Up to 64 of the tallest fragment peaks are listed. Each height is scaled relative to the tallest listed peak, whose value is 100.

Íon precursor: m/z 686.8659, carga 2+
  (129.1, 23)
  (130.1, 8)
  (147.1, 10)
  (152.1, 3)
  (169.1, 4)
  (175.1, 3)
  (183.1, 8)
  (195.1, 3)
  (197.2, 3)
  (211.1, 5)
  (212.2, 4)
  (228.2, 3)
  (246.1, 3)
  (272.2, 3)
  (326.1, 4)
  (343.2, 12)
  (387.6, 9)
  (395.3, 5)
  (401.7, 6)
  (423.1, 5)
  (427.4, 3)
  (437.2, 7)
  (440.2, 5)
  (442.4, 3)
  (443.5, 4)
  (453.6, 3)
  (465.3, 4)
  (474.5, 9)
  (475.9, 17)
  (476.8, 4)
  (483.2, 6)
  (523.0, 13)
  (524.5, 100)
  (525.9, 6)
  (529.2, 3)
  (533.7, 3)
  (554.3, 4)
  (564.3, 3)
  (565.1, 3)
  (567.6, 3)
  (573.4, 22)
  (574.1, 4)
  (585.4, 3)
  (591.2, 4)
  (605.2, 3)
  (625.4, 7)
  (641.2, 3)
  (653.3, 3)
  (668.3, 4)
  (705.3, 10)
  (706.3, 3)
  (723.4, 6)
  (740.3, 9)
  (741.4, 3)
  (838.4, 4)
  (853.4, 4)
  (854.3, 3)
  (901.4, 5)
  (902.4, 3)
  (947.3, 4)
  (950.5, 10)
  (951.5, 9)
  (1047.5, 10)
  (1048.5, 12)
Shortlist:
#1 KVPPIDAAAS(ph)PVK: 0.99
Modifications: phosphorylation on S10
Chemical formula: C59H102N15O20P
Protein: E3 ubiquitin-protein ligase RNF213 (Rnf213, E9Q555)
Protein positions: 243-255
Observed mass: 1371.717 Da
Stretches of unproven order: K1-V2, A7-S10
Annotated peaks: 129.1: y1-H2O | 147.1: y1 | 211.1: b2-NH3 | 246.1: y2 | 343.2: y3 | 475.9: y10-H3PO4++ | 483.2: y5-H3PO4 | 524.5: y11-H3PO4++ | 554.3: y6-H3PO4 | 573.4: y11++ | 625.4: y7-H3PO4 | 705.3: y7-H2O | 723.4: y7 | 740.3: y8-H3PO4 | 741.4: y8-H3PO4 isotope | 838.4: y8 | 950.5: y10-H3PO4 | 951.5: y9 | 1047.5: y11-H3PO4 | 1048.5: y10

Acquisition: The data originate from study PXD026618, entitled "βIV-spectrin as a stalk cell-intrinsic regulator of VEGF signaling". Biological source: Mus musculus. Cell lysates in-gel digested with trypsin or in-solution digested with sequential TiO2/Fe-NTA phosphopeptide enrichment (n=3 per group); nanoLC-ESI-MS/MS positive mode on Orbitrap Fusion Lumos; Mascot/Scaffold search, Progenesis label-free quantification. The sample: material: endothelial cells; extract: phosphopeptide enrichment, Fe-NTA. Mass spectrometer: Orbitrap Fusion Lumos. Fragment tolerance: 0.5 m/z.